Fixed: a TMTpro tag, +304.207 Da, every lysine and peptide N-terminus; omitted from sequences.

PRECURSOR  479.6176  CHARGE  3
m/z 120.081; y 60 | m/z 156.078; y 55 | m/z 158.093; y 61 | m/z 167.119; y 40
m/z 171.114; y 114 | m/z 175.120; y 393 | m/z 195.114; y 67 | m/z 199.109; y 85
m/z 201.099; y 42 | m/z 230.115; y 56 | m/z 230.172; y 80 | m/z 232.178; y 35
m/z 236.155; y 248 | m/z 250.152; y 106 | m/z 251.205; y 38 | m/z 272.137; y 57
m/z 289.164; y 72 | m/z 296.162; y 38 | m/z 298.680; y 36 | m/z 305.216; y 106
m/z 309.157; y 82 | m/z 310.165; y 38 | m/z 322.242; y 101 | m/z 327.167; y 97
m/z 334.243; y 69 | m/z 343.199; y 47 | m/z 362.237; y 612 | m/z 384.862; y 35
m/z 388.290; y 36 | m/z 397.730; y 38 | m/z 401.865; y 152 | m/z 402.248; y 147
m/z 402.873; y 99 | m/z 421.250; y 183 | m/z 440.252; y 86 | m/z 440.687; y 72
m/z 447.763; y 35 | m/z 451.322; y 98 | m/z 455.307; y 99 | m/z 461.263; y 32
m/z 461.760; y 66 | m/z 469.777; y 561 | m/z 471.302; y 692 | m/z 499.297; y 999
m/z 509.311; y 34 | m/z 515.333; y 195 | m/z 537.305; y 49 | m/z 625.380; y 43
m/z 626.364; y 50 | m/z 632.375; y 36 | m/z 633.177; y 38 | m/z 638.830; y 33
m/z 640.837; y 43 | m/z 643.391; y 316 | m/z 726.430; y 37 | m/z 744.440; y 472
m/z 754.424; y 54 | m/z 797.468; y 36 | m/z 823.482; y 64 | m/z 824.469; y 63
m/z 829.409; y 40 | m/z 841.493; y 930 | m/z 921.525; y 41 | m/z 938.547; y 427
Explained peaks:
y1-NH3	158.093
int PP-CO	167.119
int PT-CO	171.114
y1	175.120
int PP	195.114
int PT	199.109
int TQ	230.115
b2++	250.152
y2-NH3	272.137
y2	289.164
int PPT	296.162
b3++	298.680
cleaved tag	305.216
int PTQ-H2O	309.157
int PTQ	327.167
a1	334.243
int TQI	343.199
b1	362.237
b5++	397.730
y3	402.248
y7++	421.250
int PTQI	440.252
y8-NH3++	461.263
b6++	461.760
y8++	469.777
a2	471.302
b2	499.297
y4	515.333
int PPTQI	537.305
y5-NH3	626.364
y5	643.391
y6-H2O	726.430
y6	744.440
y7-H2O	823.482
y7-NH3	824.469
y7	841.493
y8-NH3	921.525
y8	938.547
Suggested sequence: GHPPTQILNR
Match probability: 99%
Precursor mass error: +6.2 ppm | Share of listed intensity explained: 82% | Bonds covered: 9 of 9 | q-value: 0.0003 | Source protein: OTU domain-containing protein 4 (Otud4, B2RRE7) | Protein positions: 955-964 | Order not fixed by the main ion series: none

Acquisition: Organism: Mus musculus. Sample conditions: run type: fraction series; material: hippocampus; fraction: 40. The protease here was trypsin. These are HCD spectra acquired on Orbitrap Exploris 480.